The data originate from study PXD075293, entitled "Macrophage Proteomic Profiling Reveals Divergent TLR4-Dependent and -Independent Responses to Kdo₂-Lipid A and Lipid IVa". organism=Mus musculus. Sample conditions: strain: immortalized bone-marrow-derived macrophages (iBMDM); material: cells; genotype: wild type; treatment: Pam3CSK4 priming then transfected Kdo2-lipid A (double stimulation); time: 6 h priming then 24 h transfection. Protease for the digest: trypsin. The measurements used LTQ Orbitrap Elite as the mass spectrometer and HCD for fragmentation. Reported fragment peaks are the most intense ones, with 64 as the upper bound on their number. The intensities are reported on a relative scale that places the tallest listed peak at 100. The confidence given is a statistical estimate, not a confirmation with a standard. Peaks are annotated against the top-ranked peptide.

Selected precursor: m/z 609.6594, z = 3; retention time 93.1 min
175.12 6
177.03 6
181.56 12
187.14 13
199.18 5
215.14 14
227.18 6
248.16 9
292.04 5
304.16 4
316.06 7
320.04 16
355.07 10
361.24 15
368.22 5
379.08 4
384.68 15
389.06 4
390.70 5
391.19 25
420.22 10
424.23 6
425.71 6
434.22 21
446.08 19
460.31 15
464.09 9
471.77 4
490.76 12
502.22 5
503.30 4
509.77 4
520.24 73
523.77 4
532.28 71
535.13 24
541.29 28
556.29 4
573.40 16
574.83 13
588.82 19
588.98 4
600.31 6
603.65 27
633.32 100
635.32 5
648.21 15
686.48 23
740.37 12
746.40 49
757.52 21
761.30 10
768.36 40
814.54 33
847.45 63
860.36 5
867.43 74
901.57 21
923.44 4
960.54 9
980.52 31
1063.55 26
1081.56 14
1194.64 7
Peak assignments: 175.12 = y1, 304.16 = y2, 391.19 = y3, 520.24 = y4, 633.32 = y5, 746.40 = y6, 847.45 = y7, 424.23 = y7²⁺, 960.54 = y8, 768.36 = b7, 384.68 = b7²⁺, 867.43 = b8, 434.22 = b8²⁺, 980.52 = b9, 490.76 = b9²⁺, 1081.56 = b10, 541.29 = b10²⁺, 1194.64 = b11, 502.22 = y4-H2O, 471.77 = y8-H2O²⁺, 425.71 = b8-NH3²⁺, 1063.55 = b10-H2O, 532.28 = b10-H2O²⁺, 588.82 = b11-H2O²⁺, 740.37 = a7, 603.65 = prec-H2O³⁺, 187.14 = int LT-CO, 199.18 = int LL-CO, 215.14 = int LT, 227.18 = int LL
Putative IDs:
#1 [+57.0215]-GPVREGDVLTLLESER 25%
#2 GPVRE[+57.0215]GDVLTLLESER 20%
#3 GPVREGD[+57.0215]VLTLLESER 15%
#4 other 40%
The site of the modification is ambiguous.